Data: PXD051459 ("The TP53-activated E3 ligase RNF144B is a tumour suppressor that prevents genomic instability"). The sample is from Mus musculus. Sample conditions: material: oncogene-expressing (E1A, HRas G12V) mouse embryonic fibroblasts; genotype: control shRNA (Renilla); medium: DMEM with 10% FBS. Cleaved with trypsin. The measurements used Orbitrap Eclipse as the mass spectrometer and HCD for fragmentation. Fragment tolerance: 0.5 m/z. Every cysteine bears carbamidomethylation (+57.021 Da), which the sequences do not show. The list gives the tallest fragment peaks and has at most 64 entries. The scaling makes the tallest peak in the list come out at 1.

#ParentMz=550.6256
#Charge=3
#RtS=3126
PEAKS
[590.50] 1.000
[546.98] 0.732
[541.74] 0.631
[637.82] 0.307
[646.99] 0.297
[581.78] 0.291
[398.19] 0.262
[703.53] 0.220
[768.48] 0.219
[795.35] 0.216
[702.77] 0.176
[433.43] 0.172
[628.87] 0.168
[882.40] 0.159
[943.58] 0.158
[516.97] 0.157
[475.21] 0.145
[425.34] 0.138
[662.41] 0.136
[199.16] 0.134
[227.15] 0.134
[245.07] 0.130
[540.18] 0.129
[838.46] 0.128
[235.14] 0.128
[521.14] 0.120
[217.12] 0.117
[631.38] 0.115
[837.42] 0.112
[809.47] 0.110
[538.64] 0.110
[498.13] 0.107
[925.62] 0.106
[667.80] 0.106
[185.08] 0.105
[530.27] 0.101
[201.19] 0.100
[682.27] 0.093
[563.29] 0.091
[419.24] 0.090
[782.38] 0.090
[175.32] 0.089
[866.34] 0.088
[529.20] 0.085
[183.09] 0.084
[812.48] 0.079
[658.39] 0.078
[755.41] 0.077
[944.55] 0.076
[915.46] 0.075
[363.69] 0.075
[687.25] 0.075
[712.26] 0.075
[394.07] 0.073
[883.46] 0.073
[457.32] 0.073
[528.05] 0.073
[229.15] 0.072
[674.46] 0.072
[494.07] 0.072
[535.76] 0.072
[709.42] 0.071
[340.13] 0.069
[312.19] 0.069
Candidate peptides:
* EDLLSPINHNTLQR, 99%
Chemical formula: C70H116N22O24; Precursor error: +1.0 ppm; Bond coverage: 7 of 13; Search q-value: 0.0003; Source protein: Rapamycin-insensitive companion of mTOR (Rictor, Q6QI06); Taxon: Mus musculus; Observed mass: 1648.855 Da; Residues the ladder does not order: E1-D2, I7-H9, N10-L12, Q13-R14
Marked peaks: 217.12: a(2), 245.07: b(2), 340.13: b(3)-H2O, 394.07: y(10)+++, 398.19: y(3)-H2O, 498.13: y(8)++, 530.27: a(5), 540.18: b(5)-H2O, 546.98: y(9)++, 590.50: y(10)++, 631.38: y(5), 637.82: y(11)-H2O++, 646.99: y(11)++, 674.46: b(12)++, 703.53: y(12)++, 768.48: y(6) or b(7), 882.40: y(7) or b(8)